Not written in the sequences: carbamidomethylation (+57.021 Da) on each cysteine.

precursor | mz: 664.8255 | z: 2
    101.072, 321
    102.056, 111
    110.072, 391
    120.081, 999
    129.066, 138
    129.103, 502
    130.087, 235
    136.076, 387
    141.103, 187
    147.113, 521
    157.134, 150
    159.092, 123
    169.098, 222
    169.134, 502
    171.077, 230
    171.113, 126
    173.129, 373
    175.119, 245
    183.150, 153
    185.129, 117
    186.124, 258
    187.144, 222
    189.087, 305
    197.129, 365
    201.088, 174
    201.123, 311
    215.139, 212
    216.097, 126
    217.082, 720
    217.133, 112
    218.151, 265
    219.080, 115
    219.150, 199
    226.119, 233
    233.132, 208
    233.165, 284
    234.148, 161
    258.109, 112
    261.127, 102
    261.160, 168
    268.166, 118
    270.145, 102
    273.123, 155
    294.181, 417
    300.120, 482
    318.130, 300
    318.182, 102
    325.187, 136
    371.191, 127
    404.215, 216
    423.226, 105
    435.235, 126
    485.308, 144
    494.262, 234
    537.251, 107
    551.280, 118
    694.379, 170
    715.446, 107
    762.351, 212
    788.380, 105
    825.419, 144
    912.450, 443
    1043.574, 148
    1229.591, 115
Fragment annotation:
147.11  y1
294.18  y2
423.23  y3
494.26  y4
694.38  y6
825.42  y7
912.45  y8
217.08  b2
318.13  b3
129.10  y1-H2O
130.09  y1-NH3
300.12  b3-H2O
189.09  a2
102.06  imm E
120.08  imm F
Shortlist:
* TDTVSMSIAEFK (99%)
Elemental formula: C57H93N13O21S; Monoisotopic mass: 1327.6330 Da; Backbone bonds with an ion: 9 of 11; Source protein: UDP-N-acetylglucosamine--dolichyl-phosphate N-acetylglucosaminephosphotransferase (algn-7, Q9U1Z2); Observed mass: 1327.636 Da; Order not shown by the fragments: T1-D2, S7-I8

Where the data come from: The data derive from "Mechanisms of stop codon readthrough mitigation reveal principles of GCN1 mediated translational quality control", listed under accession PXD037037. Species listed for the study: Caenorhabditis elegans and Homo sapiens. The peptides come from proteins digested with trypsin. For these measurements the instrument was Q Exactive HF and fragmentation was done by HCD.